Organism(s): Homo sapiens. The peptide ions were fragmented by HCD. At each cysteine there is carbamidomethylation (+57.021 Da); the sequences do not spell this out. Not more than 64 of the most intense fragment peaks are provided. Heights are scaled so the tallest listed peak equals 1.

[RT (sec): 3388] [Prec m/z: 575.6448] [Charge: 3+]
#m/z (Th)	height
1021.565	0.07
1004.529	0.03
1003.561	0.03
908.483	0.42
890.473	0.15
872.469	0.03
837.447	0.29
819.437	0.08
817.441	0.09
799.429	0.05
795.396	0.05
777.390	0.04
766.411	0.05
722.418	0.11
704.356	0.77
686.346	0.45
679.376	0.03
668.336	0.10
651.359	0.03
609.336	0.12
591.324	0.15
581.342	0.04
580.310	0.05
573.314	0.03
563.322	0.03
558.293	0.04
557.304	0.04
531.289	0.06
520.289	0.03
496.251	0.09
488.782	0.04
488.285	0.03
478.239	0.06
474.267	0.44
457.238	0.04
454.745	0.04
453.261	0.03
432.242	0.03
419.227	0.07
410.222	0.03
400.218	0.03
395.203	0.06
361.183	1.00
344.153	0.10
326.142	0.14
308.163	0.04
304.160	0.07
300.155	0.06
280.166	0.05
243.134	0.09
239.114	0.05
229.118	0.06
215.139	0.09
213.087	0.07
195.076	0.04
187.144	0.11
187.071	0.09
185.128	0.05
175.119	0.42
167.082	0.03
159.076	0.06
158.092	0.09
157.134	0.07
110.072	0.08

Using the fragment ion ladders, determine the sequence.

With m/z 575.6448 and charge 3+, the precursor has a neutral mass of 1723.913 Da.

Start at 19.018 (water plus a proton) and follow the y series from the C-terminus:
y1 175.119: +156.101 = R
y2 304.160: +129.041 = E
y3 361.183: +57.023 = G
y4 474.267: +113.084 = L/I
y6 704.356: +230.089 = a gap that fits E + T, or M + V (order open)
y7 817.441: +113.085 = L/I
The whole peptide (MH+) lies 907.48 above the last y ion, matching a stretch that the mass alone does not identify

In the b series, reading runs from the N-terminus and begins at a proton (1.007):
b2 159.076: +158.069 = a gap that fits A + S, or G + T (order open)
b4 395.203: +236.127 = a gap that fits H + V (order open)
b5 496.251: +101.048 = T
b6 609.336: +113.085 = L/I
b7 722.418: +113.082 = L/I
b8 837.447: +115.029 = D
b9 908.483: +71.036 = A
b10 1021.565: +113.082 = L/I

These singly charged ions give only part of the sequence: [158.069][236.127]TLLDAL[230.089]LGER. Read L as L or I.

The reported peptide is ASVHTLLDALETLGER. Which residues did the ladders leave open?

The gap of 158.069 is AS, calculated 158.069.
The gap of 236.127 is VH, calculated 236.127.
The gap of 230.089 is ET, calculated 230.090.
Its calculated mass is 1723.910 Da, and the precursor gives 1723.913.

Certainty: very strong
Peak labels: 175.119: y1; 304.160: y2; 361.183: y3; 474.267: y4; 704.356: y6; 817.441: y7; 159.076: b2; 395.203: b4; 496.251: b5; 609.336: b6; 722.418: b7; 837.447: b8; 419.227: b8(2+); 908.483: b9; 454.745: b9(2+); 1021.565: b10; 158.092: y1-NH3; 344.153: y3-NH3; 457.238: y4-NH3; 557.304: y5-H2O; 558.293: y5-NH3; 686.346: y6-H2O; 799.429: y7-H2O; 400.218: y7-H2O(2+); 478.239: b5-H2O; 591.324: b6-H2O; 819.437: b8-H2O; 410.222: b8-H2O(2+); 890.473: b9-H2O; 1003.561: b10-H2O; 581.342: a6; 157.134: int(AL-CO); 185.128: int(AL); 187.071: int(DA); 187.144: int(TL-CO); 215.139: int(TL); 229.118: int(LD); 239.114: int(HT); 243.134: int(LE); 300.155: int(LDA); 110.072: Imm-H